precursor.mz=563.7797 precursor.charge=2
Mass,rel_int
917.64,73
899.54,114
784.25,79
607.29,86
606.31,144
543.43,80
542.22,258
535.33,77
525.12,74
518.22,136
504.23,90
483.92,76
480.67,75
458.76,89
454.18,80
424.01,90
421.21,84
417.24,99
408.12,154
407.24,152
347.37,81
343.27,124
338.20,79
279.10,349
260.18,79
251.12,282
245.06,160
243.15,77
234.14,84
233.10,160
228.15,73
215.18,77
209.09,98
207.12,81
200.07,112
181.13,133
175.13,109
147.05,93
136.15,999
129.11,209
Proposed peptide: YDELAQM[+15.9949]LK
Assignment confidence: near certain
Mods: oxidation on M7
Monoisotopic mass: 1125.5376 Da
Precursor error: +6.4 ppm
Intensity explained: 31%
Bonds covered: 7 of 8
Protein match: Monoglyceride lipase (Mgll, Q8R431)
Organism: Rattus norvegicus
Neutral mass: 1125.545 Da
Order not fixed by the main ion series: Y1-D2
Peak assignments: 129.11: y1-H2O+; 147.05: y1+; 243.15: y2-NH3+; 251.12: a2+; 260.18: y2+; 279.10: b2+; 407.24: y3+; 408.12: b3+; 518.22: y4-NH3+; 535.33: y4+; 606.31: y5+

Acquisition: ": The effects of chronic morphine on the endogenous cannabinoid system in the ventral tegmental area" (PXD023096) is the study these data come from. In terms of species, the sample is from Rattus norvegicus. Sample conditions: strain: Sprague Dawley; material: ventral tegmental area tissue; extract: RIPA lysate, SDS-PAGE in-gel trypsin digest. The instrument used was Orbitrap Fusion Lumos. Fragment tolerance: 0.5 m/z.